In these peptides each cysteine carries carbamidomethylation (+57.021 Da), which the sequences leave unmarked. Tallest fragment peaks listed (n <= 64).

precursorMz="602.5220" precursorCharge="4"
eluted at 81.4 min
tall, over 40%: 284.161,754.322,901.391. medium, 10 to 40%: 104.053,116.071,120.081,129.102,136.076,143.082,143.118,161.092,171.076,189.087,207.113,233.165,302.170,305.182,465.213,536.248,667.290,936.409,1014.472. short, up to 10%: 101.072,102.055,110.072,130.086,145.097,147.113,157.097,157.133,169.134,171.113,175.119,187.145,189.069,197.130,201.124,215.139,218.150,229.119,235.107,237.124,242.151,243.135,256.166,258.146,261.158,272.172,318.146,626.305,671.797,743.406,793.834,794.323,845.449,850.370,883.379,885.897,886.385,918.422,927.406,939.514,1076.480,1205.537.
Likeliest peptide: not identified

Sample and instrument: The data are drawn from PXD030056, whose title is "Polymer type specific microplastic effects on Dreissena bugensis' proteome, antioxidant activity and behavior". This sample is of Dreissena rostriformis bugensis origin. Sample details: material: digestive gland. The digesting enzyme was trypsin. MS/MS acquired on Q Exactive HF-X.